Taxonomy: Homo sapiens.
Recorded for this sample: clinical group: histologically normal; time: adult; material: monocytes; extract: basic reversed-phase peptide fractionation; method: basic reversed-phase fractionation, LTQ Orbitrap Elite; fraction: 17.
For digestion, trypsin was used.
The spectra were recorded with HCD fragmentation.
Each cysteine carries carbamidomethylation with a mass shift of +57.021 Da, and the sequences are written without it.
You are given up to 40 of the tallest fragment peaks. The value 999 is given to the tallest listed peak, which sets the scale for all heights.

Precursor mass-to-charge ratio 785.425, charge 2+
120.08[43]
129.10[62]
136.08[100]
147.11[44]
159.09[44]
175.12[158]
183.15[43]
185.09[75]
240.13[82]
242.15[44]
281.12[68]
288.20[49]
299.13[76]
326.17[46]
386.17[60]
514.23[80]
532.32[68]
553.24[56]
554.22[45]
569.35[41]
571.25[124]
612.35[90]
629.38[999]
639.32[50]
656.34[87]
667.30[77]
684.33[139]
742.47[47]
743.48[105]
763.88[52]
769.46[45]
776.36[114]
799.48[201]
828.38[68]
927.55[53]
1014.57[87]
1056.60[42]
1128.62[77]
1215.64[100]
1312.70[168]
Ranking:
- (+43.01)-TLPSNSQGIPPFLR, 99%
Monoisotopic mass: 1568.8311 Da
Share of listed intensity explained: 69%
Cleavages seen: 11 of 13
From protein: Proto-oncogene c-Rel (REL, Q04864)
Observed mass: 1568.835 Da
Order not shown by the fragments: T1-L2, P11-F12
What each peak is:
120.08[43] [imm(F)]
129.10[62] [none]
136.08[100] [none]
147.11[44] [none]
159.09[44] [none]
175.12[158] [y(1)]
183.15[43] [none]
185.09[75] [PS internal]
240.13[82] [b(2)-H2O]
242.15[44] [none]
281.12[68] [PSN-H2O internal]
288.20[49] [y(2)]
299.13[76] [PSN internal]
326.17[46] [none]
386.17[60] [PSNS internal]
514.23[80] [PSNSQ internal]
532.32[68] [y(4)]
553.24[56] [none]
554.22[45] [none]
569.35[41] [none]
571.25[124] [PSNSQG internal]
612.35[90] [y(5)-NH3]
629.38[999] [y(5)]
639.32[50] [none]
656.34[87] [none]
667.30[77] [none]
684.33[139] [none]
742.47[47] [y(6)]
743.48[105] [none]
763.88[52] [none]
769.46[45] [none]
776.36[114] [none]
799.48[201] [y(7)]
828.38[68] [b(8)]
927.55[53] [y(8)]
1014.57[87] [y(9)]
1056.60[42] [none]
1128.62[77] [y(10)]
1215.64[100] [y(11)]
1312.70[168] [y(12)]